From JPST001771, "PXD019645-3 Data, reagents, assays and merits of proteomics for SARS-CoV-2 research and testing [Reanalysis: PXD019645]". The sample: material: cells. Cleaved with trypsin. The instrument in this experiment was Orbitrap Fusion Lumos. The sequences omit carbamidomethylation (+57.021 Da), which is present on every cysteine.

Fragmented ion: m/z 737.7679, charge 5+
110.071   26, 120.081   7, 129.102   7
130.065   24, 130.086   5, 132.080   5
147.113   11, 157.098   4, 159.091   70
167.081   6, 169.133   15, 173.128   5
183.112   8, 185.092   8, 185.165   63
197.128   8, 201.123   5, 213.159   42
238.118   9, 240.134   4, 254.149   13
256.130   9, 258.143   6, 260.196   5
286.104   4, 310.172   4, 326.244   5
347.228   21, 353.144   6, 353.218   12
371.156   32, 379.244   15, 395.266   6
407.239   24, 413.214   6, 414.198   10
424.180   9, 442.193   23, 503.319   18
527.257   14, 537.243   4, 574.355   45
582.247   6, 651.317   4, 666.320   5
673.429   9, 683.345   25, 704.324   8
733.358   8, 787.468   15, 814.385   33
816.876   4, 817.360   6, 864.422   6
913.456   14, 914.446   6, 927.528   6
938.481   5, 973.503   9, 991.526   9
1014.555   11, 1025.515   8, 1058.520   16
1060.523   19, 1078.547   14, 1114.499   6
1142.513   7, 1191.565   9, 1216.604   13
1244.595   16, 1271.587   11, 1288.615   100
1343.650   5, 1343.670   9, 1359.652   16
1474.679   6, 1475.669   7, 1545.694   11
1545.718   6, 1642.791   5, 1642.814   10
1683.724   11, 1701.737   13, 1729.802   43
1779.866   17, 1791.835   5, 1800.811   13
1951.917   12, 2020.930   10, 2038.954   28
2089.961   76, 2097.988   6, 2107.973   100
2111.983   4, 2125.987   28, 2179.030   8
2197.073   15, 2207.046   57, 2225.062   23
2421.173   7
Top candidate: LGVHPLSCHGWVLGEHGDSSVPVWSGM[Oxidation]NVAGVSLK, 99%
Modifications: oxidation on M27 | Elemental formula: C163H250N46O48S2 | Error: +1.5 ppm | Explained intensity: 44% | Backbone bonds with an ion: 20 of 34 | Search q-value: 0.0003 | Precursor neutral mass: 3683.803 Da
Marked peaks:
b20-H2O 2107.973
W immonium 159.091
b21-H2O 2207.046
y6 574.355
b19 2038.954
b20 2125.987
H immonium 110.071
b4 407.239
b21 2225.062
y3 347.228
y5 503.319
b16 1779.866
b10 1058.520
b11 1244.595
a4 379.244
a21 2197.073
y8 787.468
internal PVWSG 527.257
y11 1078.547
a11 1216.604
b18 1951.917
y11-CH4SO 1014.555
y1 147.113
b19-H2O 2020.930
b15 1642.814
y7 673.429
y10 991.526
y10-H2O 973.503
b12 1343.670
y1-H2O 129.102
b23 2421.173
y10-CH4SO 927.528
a20 2097.988
y2 260.196
y1-NH3 130.086
b18(3+) 651.317